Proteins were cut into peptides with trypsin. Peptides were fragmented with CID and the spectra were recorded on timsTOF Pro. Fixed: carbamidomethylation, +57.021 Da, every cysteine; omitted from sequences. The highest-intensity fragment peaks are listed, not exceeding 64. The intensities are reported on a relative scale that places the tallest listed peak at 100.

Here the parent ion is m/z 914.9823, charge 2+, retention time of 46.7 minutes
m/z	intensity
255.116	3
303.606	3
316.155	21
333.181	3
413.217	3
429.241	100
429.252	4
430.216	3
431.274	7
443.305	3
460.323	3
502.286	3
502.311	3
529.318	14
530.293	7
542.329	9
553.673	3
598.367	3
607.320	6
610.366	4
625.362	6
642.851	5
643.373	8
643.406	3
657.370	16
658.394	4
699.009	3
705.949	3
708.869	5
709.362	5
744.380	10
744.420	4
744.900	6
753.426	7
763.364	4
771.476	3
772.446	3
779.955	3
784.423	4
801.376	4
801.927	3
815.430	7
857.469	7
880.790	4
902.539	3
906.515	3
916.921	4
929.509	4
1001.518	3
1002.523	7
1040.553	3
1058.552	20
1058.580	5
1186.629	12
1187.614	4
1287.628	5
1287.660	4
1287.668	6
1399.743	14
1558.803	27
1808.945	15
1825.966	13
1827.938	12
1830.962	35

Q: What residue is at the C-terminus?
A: That is arginine (R).

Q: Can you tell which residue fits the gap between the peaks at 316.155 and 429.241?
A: The observed gap, 113.086, agrees with the residue mass of leucine or isoleucine (L/I), 113.084.

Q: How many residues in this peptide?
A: 17 residues long.

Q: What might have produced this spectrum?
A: DTVILTQGTGWQVPTGR
Conf.: 0.99

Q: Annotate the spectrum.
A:
ion	m/z
b4	429.24
b3	316.16
y10	1058.55
y6	657.37
b13	1399.74
y5	529.32
y11	1186.63
b5	542.33
b6	643.37
b7-H2O	753.43
y16++	857.47
b6-H2O	625.36
y12	1287.66
b9	929.51
y9	1001.52
y10-H2O	1040.55
y4-NH3	413.22

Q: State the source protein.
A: Peroxidase 71 (PER71, Q43387), residues 136 to 152 (not unique: other genes encoding it, 1).